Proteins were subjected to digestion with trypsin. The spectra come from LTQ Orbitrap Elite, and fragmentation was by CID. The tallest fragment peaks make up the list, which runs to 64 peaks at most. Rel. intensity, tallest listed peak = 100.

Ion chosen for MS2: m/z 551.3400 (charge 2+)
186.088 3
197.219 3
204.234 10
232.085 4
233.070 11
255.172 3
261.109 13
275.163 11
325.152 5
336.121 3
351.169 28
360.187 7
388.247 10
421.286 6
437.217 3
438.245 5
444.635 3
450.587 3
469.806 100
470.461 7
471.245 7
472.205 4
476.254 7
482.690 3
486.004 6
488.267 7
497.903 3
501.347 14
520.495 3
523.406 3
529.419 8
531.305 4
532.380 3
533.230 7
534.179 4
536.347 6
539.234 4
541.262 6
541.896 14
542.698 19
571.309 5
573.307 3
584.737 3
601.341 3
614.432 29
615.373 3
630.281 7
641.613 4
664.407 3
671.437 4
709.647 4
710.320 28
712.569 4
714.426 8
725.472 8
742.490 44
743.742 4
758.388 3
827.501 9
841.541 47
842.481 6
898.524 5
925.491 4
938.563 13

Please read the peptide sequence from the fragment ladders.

The precursor appears at m/z 551.3400 with charge 2+; its neutral mass is 1100.665 Da.

Starting from water plus a proton (19.018), the y series reads from the C-terminus:
y? 275.163: +256.145 = a gap consistent with K + Q
y? 388.247: +113.084 = L/I
y? 501.347: +113.100 = L/I
y? 614.432: +113.085 = L/I
y? 742.490: +128.058 = Q
y? 841.541: +99.051 = V
What remains between the final y ion and the whole peptide (MH+)? 260.13 = a gap consistent with L/I + M(+15.99), or P + Y

Beginning at a proton (1.007), read the b ions from the N-terminus:
b? 360.187: +359.180 = a gap, left open
b? 601.341: +241.154 = a gap consistent with L/I + Q
b? 714.426: +113.085 = L/I
b? 827.501: +113.075 = L/I
b? 898.524: +71.023 = A
Delta (MH+ - H2O - last b): 185.14 = a gap, left open

So far the sequence reads [260.13]VQLLLA[185.14], with masses in place of the unread parts. Mass does not tell L from I, so L stands for either.

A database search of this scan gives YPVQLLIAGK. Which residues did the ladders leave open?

YP accounts for the 260.13 gap (calc. 260.116).
GK accounts for the 185.14 gap (calc. 185.116).
Whole peptide: calculated 1100.659 Da, measured 1100.665.

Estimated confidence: high
Interpreted peaks: 275.163 (y3), 388.247 (y4), 501.347 (y5), 614.432 (y6), 742.490 (y7), 841.541 (y8), 421.286 (y8^2), 469.806 (y9^2), 360.187 (b3), 488.267 (b4), 601.341 (b5), 714.426 (b6), 827.501 (b7), 898.524 (b8), 725.472 (y7-17), 471.245 (b4-17), 938.563 (b9-17)